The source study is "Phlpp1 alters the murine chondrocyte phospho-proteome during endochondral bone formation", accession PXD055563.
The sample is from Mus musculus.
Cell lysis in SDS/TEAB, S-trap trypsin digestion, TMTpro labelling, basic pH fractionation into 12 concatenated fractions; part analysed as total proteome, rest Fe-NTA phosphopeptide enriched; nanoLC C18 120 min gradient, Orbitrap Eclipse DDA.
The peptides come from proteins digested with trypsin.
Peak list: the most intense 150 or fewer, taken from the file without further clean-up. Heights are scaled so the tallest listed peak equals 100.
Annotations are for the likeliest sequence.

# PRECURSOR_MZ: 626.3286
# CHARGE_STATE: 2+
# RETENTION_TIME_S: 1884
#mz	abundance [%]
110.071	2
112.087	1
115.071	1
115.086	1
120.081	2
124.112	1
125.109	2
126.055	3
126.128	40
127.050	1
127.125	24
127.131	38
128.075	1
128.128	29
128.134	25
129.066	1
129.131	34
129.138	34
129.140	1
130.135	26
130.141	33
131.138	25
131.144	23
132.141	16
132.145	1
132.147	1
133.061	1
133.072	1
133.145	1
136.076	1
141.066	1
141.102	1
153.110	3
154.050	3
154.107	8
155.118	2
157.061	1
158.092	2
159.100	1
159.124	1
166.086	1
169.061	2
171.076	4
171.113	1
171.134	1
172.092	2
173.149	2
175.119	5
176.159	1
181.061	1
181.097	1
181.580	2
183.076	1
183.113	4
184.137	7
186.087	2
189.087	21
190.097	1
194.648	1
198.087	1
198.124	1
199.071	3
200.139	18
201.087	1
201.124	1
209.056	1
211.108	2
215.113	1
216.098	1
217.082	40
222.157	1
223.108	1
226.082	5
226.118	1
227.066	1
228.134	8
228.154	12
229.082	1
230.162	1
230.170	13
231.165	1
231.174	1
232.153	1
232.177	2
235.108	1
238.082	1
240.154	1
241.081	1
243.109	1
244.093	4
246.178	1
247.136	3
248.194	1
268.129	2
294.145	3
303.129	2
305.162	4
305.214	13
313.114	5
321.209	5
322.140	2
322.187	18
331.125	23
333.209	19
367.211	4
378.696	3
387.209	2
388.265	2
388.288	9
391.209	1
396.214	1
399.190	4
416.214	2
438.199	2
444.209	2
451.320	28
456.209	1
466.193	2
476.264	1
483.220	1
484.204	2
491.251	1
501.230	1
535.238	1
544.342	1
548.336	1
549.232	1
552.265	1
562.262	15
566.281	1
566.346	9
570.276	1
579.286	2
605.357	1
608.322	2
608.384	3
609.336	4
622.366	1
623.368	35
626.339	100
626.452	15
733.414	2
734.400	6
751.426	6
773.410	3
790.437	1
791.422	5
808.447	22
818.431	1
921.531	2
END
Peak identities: 451.320 [y1], 566.346 [y2], 623.368 [y3], 751.426 [y4], 808.447 [y5], 921.531 [y6], 217.082 [b2], 331.125 [b3], 444.209 [b4], 501.230 [b5], 548.336 [y2-H2O], 605.357 [y3-H2O], 733.414 [y4-H2O], 734.400 [y4-NH3], 367.211 [y4-H2O 2+], 790.437 [y5-H2O], 791.422 [y5-NH3], 396.214 [y5-NH3 2+], 199.071 [b2-H2O], 313.114 [b3-H2O], 483.220 [b5-H2O], 484.204 [b5-NH3], 189.087 [a2], 303.129 [a3], 416.214 [a4], 158.092 [int. GQ-CO], 171.113 [int. LG], 186.087 [int. GQ], 200.139 [int. NL-CO], 216.098 [int. EN-CO], 226.082 [int. EN-H2O], 228.134 [int. NL], 243.109 [int. GQG], 244.093 [int. EN], 305.214 [whole tag], 126.128 [reporter], 127.125 [reporter], 127.131 [reporter], 128.128 [reporter], 128.134 [reporter], 129.131 [reporter], 129.138 [reporter], 129.140 [reporter], 130.135 [reporter], 130.141 [reporter], 131.138 [reporter], 131.144 [reporter], 132.141 [reporter], 132.145 [reporter], 132.147 [reporter], 133.145 [reporter]
Possible sequences:
* SENLGQGDK(tmtpro) (firm, 99%)
Mods: a TMTpro tag on K9
Calculated mass: 1250.6427 Da
Mass error: -0.1 ppm
Explained intensity: 64%
Bonds covered: 7 of 8
Protein's organism: Mus musculus
Order taken from the database: S1-E2